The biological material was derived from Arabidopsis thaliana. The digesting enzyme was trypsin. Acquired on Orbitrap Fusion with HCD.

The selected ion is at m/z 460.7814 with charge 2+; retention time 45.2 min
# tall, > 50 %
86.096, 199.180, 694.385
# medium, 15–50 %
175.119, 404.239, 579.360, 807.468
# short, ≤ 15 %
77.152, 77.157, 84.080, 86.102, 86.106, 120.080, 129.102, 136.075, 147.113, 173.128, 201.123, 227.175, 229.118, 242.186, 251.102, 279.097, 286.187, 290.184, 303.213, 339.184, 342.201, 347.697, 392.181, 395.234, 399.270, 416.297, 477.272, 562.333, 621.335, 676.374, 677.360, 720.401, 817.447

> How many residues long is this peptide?
The peptide is 7 residues long.

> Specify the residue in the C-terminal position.
Arginine [R].

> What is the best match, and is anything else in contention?
- IIDYIKR (99%)

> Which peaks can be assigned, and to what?
y1 175.119
y2 303.213
y3 416.297
y4 579.360
y4 2+ 290.184
y5 694.385
y5 2+ 347.697
y6 807.468
y6 2+ 404.239
b2 227.175
b3 342.201
y2-NH3 286.187
y3-NH3 399.270
y4-NH3 562.333
y5-H2O 676.374
y5-NH3 677.360
y5-NH3 2+ 339.184
y6-H2O 2+ 395.234
a2 199.180
internal-ID-CO 201.123
internal-ID 229.118
internal-IK 242.186
internal-DY-CO 251.102
internal-DY 279.097
internal-IDY 392.181
immonium K-NH3 84.080
immonium L/I 86.096
immonium Y 136.075